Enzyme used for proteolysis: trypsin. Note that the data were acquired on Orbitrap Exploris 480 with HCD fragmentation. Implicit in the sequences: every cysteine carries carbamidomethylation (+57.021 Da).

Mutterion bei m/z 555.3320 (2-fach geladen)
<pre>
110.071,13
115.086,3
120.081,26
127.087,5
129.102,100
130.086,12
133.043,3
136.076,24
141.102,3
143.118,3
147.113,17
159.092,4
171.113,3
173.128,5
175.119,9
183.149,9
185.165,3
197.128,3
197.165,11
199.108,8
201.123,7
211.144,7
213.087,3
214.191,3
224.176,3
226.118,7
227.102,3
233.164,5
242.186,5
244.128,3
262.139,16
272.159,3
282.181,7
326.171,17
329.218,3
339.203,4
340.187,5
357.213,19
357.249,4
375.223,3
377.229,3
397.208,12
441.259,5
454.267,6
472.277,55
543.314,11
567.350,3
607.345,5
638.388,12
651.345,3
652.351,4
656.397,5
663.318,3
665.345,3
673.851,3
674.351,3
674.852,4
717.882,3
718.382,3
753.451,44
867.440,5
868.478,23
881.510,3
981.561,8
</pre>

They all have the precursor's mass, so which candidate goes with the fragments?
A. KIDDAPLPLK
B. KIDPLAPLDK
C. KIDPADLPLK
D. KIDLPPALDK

The answer is B, KIDPLAPLDK.

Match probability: 99%
Fragment annotation: y1-H2O 129.102 | y1-NH3 130.086 | y1 147.113 | internal PL-CO 183.149 | internal PL 211.144 | internal DP 213.087 | a2 214.191 | b2-H2O 224.176 | b2 242.186 | y2-H2O 244.128 | y2 262.139 | y5(2+) 272.159 | internal PLA 282.181 | internal IDP 326.171 | a3 329.218 | b3-H2O 339.203 | b3-NH3 340.187 | b3 357.213 | y3 375.223 | y7(2+) 377.229 | internal DPLA 397.208 | b4 454.267 | y4 472.277 | y5 543.314 | b5 567.350 | internal PLAPLD 607.345 | b6 638.388 | y6 656.397 | y7 753.451 | y8 868.478 | y9 981.561